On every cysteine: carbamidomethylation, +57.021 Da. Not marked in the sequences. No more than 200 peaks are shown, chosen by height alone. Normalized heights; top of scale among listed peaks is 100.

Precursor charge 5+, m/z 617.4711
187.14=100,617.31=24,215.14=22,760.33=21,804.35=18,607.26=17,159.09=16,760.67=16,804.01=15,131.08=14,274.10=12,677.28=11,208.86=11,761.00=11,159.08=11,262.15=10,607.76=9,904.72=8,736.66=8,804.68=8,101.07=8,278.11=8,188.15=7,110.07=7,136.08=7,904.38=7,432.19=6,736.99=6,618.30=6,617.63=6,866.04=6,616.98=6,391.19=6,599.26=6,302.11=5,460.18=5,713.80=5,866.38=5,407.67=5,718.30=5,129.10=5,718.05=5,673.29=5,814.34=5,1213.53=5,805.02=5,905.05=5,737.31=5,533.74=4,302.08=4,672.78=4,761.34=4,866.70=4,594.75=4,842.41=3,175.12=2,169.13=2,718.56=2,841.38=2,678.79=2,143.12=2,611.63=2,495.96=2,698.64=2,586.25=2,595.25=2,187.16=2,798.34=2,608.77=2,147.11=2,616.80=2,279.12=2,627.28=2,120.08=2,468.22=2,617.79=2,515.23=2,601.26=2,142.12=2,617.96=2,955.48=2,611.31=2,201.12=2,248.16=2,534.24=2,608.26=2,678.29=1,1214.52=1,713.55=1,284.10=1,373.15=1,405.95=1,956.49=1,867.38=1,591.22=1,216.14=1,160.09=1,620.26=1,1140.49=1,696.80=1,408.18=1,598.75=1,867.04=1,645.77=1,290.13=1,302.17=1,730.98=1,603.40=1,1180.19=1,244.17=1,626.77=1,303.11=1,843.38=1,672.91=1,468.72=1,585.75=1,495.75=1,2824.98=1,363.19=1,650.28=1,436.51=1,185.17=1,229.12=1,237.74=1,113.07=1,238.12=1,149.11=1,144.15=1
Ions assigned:
175.12: y1 +R
262.15: y2 +S
391.19: y3 +E
620.26: y5 +ND
677.28: y6 +G
814.34: y7 +H
407.67: y7 2+
515.23: y9 2+ +SQ
1213.53: y11 +PS
607.26: y11 2+
672.78: y12 2+ +M
698.64: y18 3+
736.66: y19 3+ +N
760.33: y20 3+ +A
804.01: y21 3+ +M
866.04: y22 3+ +W
904.38: y23 3+ +D
215.14: b2 +TL
302.17: b3 +S
598.75: y11-NH3 2+
187.14: a2
131.08: int SA-CO
159.08: int SA
201.12: int LS
274.10: int SAD
302.11: int DW
373.15: int ADW
460.18: int SADW
101.07: imm. Q
110.07: imm. H
159.09: imm. W
160.09: imm. W 13C
188.15: a2 13C
216.14: b2 13C
607.76: y11 2+ 13C
673.29: y12 2+ 13C
736.99: y19 3+ 13C
760.67: y20 3+ 13C
761.00: y20 3+ 13C2
761.34: y20 3+ 13C3
804.35: y21 3+ 13C
804.68: y21 3+ 13C2
805.02: y21 3+ 13C3
866.38: y22 3+ 13C
866.70: y22 3+ 13C2
867.04: y22 3+ 13C3
1214.52: y11 13C
Shortlist:
1. TLSADWMANTRPEHEMPSSQHGNDESR (confidence 99%)
Elemental formula: C125H191N41O47S2; Calculated mass: 3082.3257 Da; Matched intensity: 66%; Bond coverage: 17 of 26; Precursor neutral mass: 3082.319 Da; Order not shown by the fragments: T1-L2, T10-E15, P17-S18, S19-Q20, N23-D24

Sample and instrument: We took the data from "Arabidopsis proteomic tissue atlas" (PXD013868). Sampled organism(s): Arabidopsis thaliana. Sample conditions: strain: Columbia-0; genotype: wild type. Digestion enzyme: trypsin. Instrument: Q Exactive HF (fragmentation by HCD).